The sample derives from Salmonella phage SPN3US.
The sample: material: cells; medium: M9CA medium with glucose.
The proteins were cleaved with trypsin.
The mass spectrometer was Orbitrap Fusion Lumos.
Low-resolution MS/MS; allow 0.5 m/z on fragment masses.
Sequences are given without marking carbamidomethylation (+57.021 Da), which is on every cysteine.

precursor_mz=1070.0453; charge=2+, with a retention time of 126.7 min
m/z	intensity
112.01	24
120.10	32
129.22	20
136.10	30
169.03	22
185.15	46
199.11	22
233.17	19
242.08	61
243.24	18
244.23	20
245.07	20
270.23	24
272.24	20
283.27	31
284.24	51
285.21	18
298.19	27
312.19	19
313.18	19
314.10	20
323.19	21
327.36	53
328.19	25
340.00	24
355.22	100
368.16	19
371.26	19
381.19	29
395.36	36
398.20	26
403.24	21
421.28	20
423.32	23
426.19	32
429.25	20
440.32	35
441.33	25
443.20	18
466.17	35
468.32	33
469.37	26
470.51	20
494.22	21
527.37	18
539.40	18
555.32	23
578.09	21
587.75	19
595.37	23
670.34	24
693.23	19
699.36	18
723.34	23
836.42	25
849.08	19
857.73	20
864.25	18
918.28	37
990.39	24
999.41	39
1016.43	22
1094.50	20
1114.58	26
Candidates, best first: {"LGLALAEDEIDYLQEAFTK": "high, 99%"}
Modifications: none
Chemical formula: C97H151N21O33
Theoretical neutral mass: 2138.0783 Da
Share of listed intensity explained: 30%
Bond coverage: 11 of 18
Neutral mass: 2138.076 Da
Residues the ladder does not order: L1-L3, E7-I10, F17-K19
Peak identities: 120.10: immonium F, 136.10: immonium Y, 284.24: b3, 355.22: b4, 395.36: y3, 440.32: a5, 466.17: y4, 468.32: b5, 539.40: b6, 595.37: y5, 723.34: y6, 836.42: y7, 999.41: y8, 1114.58: y9